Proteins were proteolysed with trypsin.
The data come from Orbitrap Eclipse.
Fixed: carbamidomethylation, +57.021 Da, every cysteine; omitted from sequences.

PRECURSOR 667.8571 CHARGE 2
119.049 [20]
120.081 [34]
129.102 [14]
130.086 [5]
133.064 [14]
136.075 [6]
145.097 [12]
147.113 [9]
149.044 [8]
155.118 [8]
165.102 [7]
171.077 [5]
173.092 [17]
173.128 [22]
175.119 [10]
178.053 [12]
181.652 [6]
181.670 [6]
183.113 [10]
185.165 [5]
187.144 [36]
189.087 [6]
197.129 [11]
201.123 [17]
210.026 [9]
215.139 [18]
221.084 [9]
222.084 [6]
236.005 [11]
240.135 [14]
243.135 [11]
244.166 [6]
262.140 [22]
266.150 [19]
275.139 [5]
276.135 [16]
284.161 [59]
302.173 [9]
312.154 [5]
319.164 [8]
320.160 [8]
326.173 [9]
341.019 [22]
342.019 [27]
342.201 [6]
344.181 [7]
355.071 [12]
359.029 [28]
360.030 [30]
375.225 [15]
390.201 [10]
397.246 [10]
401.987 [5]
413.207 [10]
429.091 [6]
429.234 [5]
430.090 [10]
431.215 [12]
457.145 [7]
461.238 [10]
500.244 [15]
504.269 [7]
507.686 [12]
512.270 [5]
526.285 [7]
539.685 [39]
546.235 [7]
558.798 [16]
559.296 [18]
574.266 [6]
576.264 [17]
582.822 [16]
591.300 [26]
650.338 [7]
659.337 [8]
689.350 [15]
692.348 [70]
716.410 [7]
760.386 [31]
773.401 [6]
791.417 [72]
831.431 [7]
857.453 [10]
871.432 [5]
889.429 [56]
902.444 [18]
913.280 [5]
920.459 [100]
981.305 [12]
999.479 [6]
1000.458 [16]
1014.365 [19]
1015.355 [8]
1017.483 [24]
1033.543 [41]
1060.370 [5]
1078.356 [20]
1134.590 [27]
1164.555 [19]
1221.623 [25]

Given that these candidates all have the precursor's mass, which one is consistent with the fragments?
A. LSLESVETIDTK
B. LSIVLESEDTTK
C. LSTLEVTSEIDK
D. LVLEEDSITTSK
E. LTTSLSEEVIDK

The answer is C.

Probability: 99%
Peaks accounted for: 129.102 -> y1-H2O; 130.086 -> y1-NH3; 147.113 -> y1; 173.128 -> a2; 183.113 -> b2-H2O; 201.123 -> b2; 262.140 -> y2; 284.161 -> b3-H2O; 302.173 -> b3; 326.173 -> internal-TLE-H2O; 342.201 -> internal-LEV; 344.181 -> internal-TLE; 375.225 -> y3; 397.246 -> b4-H2O; 431.215 -> internal-STLE; 504.269 -> y4; 526.285 -> b5-H2O; 558.798 -> y10-H2O²⁺; 559.296 -> y10-H2O²⁺ iso1; 591.300 -> y5; 692.348 -> y6; 773.401 -> y7-H2O; 791.417 -> y7; 902.444 -> y8-H2O; 920.459 -> y8; 1033.543 -> y9; 1134.590 -> y10; 1221.623 -> y11